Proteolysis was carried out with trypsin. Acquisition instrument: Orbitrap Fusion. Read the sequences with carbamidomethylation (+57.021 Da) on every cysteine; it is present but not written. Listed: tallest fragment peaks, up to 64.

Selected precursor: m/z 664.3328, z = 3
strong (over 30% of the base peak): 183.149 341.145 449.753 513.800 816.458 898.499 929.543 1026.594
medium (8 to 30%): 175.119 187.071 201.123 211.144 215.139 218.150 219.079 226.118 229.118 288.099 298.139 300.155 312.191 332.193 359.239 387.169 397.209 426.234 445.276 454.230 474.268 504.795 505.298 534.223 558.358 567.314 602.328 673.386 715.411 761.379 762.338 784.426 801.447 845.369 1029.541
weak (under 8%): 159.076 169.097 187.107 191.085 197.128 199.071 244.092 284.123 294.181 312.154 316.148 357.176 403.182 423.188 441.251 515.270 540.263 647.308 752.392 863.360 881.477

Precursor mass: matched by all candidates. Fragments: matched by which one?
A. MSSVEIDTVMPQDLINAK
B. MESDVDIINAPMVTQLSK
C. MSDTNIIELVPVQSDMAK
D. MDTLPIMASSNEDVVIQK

(A)

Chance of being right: 0.99
Ions assigned:
m/z 191.085: a2
m/z 201.123: y2-NH3
m/z 218.150: y2
m/z 219.079: b2
m/z 288.099: b3-H2O
m/z 298.139: SVE-H2O internal
m/z 316.148: SVE internal
m/z 332.193: y3
m/z 341.145: PQD internal
m/z 357.176: QDL internal
m/z 387.169: b4-H2O
m/z 403.182: SSVE internal
m/z 445.276: y4
m/z 449.753: y8++
m/z 454.230: PQDL internal
m/z 515.270: y9++
m/z 534.223: b5
m/z 558.358: y5
m/z 567.314: PQDLI internal
m/z 647.308: b6
m/z 673.386: y6
m/z 762.338: b7
m/z 784.426: y7-NH3
m/z 801.447: y7
m/z 845.369: b8-H2O
m/z 881.477: y8-NH3
m/z 898.499: y8
m/z 1029.541: y9